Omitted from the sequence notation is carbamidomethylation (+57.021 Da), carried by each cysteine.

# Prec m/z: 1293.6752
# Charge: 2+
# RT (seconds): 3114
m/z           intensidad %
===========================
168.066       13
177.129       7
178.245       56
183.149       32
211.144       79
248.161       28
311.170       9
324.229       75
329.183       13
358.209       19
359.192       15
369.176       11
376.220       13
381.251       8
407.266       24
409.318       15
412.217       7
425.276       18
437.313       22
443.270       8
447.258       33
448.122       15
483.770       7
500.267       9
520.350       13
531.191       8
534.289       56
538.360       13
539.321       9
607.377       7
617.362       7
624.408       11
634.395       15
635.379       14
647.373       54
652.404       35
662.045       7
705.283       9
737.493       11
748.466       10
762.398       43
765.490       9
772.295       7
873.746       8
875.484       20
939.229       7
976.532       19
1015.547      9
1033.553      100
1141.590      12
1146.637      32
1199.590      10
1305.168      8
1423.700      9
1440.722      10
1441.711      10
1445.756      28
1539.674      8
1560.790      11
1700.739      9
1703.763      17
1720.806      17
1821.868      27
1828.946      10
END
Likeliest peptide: LPLLTNLTCDGNQIGTLDLSAQTK
Probability correct: 0.99
Alternatives: none
PTMs: only the fixed ones
Elemental formula: C110H188N30O39S
Error: -0.5 ppm
Explained intensity: 76%
Neutral mass: 2585.336 Da
Residues whose order the peaks leave open: L1-P2, G11-Q13, T23-K24
Peak assignments: [(1033.553, "y(10)"), (211.144, "b(2)"), (324.229, "b(3)"), (534.289, "y(5)"), (647.373, "y(6)"), (762.398, "y(7)"), (652.404, "b(6)"), (447.258, "y(4)"), (183.149, "a(2)"), (1146.637, "y(11)"), (248.161, "y(2)"), (1445.756, "y(14)"), (1821.868, "y(17)"), (437.313, "b(4)"), (875.484, "y(8)"), (358.209, "y(3)-H2O"), (976.532, "y(9)"), (425.276, "internal-PLLT"), (1720.806, "y(16)"), (634.395, "b(6)-H2O"), (359.192, "y(3)-NH3"), (409.318, "a(4)"), (635.379, "b(6)-NH3"), (538.360, "b(5)"), (376.220, "y(3)"), (329.183, "internal-LTN"), (520.350, "b(5)-H2O"), (1141.590, "b(10)"), (1560.790, "y(15)"), (624.408, "a(6)"), (737.493, "a(7)"), (748.466, "b(7)-NH3"), (1440.722, "b(13)"), (311.170, "internal-LTN-H2O"), (539.321, "internal-PLLTN"), (765.490, "b(7)"), (1423.700, "b(13)-NH3"), (1015.547, "y(10)-H2O")]

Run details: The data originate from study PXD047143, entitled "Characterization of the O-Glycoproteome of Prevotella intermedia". Taxon: Prevotella intermedia ATCC 25611 = DSM 20706. Conditions of this sample: strain: ATCC 25611. The enzyme used for digestion was trypsin. Spectrometer: Orbitrap Fusion Lumos.